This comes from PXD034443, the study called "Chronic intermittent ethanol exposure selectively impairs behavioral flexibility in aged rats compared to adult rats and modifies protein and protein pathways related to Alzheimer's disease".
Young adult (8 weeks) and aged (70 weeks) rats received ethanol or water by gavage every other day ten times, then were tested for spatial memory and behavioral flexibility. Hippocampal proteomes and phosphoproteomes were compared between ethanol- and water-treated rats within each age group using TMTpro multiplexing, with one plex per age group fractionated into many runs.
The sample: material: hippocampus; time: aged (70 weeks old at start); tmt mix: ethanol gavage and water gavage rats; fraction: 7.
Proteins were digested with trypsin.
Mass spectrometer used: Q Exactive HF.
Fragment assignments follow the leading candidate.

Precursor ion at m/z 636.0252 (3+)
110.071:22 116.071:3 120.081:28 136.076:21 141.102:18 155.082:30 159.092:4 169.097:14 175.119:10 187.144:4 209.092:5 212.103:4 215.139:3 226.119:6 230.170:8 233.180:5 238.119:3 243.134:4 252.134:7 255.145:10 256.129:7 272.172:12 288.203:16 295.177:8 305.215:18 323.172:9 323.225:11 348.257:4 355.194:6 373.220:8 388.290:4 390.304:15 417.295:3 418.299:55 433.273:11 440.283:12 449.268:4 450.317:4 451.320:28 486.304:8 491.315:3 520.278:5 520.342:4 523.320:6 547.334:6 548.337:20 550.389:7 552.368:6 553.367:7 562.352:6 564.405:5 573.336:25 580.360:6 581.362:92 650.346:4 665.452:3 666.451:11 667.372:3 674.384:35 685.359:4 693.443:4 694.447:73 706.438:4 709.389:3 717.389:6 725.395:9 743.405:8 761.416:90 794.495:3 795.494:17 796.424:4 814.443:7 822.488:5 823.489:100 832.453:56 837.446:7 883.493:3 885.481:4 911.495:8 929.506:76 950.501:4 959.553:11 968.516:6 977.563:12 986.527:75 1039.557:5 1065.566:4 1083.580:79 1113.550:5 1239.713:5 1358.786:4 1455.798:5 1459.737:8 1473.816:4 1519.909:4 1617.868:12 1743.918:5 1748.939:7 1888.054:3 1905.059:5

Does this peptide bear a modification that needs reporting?
Yes. Modification(s): a TMTpro tag on the N-terminus.

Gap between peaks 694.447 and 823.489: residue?
The spacing comes out at 129.042. That corresponds to glutamate (E), residue mass 129.043.

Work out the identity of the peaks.
b4 at 823.489, b2 at 581.362, y7 at 761.416, y11 at 1083.580, y9 at 929.506, y10 at 986.527, b3 at 694.447, y8 at 832.453, b1 at 418.299, y6 at 674.384, internal-PG at 155.082, y5 at 573.336, imm. Y at 136.076, internal-PA-28 at 141.102, intact tag at 305.215, a4 at 795.494, a1 at 390.304, internal-PA at 169.097, y2 at 272.172, b6 at 977.563, a3 at 666.451, b6-18 at 959.553, y1 at 175.119, y2-17 at 255.145, internal-PGPA at 323.172, y4 at 486.304, y9-18 at 911.495, y7-18 at 743.405, y3 at 373.220, internal-PGP at 252.134, y8-18 at 814.443, internal-PAS at 256.129, a2 at 553.367, y10-18 at 968.516, internal-GPA at 226.119, y11-18 at 1065.566, internal-LE at 243.134, internal-LT-28 at 187.144, internal-PAS-18 at 238.119, internal-LT at 215.139

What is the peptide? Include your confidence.
[TMTpro]-IYLEPGPASTSLTPR (99%)

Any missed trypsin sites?
Zero.

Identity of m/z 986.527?
The annotation at m/z 986.527 is y10, which stands for the last 10 residues (GPASTSLTPR), charge 1+.

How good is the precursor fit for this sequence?
The calculated m/z equals 636.0250; accordingly, the error equals +0.3 ppm.

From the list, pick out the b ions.
b1, b2, b3, b4 and b6.